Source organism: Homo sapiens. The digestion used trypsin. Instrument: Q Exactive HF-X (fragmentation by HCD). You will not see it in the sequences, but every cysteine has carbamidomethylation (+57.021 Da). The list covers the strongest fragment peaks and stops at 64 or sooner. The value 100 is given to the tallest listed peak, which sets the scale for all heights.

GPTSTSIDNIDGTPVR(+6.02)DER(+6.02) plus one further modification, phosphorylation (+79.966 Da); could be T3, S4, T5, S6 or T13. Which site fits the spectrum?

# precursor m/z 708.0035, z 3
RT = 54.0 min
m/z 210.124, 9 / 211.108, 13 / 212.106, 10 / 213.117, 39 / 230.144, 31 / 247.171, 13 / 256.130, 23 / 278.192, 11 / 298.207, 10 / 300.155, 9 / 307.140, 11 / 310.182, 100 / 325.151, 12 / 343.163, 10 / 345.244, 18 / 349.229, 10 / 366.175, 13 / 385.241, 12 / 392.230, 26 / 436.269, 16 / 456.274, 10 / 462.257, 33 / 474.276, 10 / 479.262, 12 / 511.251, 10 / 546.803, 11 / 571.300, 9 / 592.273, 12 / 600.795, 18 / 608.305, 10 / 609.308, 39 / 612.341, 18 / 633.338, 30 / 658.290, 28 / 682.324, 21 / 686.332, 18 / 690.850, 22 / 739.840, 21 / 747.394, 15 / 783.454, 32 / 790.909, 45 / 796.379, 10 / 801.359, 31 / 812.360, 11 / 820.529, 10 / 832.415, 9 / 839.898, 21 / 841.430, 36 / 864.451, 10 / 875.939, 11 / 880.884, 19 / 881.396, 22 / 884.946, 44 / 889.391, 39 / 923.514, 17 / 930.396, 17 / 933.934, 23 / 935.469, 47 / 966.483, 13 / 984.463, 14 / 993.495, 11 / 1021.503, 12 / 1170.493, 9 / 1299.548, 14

The assignment to T13 agrees with y8(2+) at 511.251, y11(2+) at 682.324 and y12(2+) at 739.840, while the assignment to S6 does not. When tested against y11(2+) at 682.324, y12(2+) at 739.840 and y14(2+) at 839.898, the placement at T13 holds and the placement at T5 does not. The fragment evidence, y11(2+) at 682.324, y12(2+) at 739.840 and y14(2+) at 839.898, agrees with T13 but not with S4. The modification is placed on T13, which gives GPTSTSIDNIDGT(+79.97)PVR(+6.02)DER(+6.02).

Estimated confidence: 99%
What each peak is: 256.130 = b3; 310.182 = y2; 325.151 = b4-H2O; 343.163 = b4; 392.230 = y6(2+); 462.257 = y8-H3PO4(2+); 474.276 = internal-PVR(+6.02)D; 511.251 = y8(2+); 633.338 = y11-H3PO4(2+); 682.324 = y11(2+); 690.850 = y12-H3PO4(2+); 739.840 = y12(2+); 747.394 = y13-H3PO4(2+); 783.454 = y6; 790.909 = y14-H3PO4(2+); 796.379 = y13(2+); 839.898 = y14(2+); 841.430 = y15-H3PO4(2+); 884.946 = y16-H3PO4(2+); 923.514 = y8-H3PO4; 933.934 = y16(2+); 935.469 = y17-H3PO4(2+); 984.463 = y17(2+)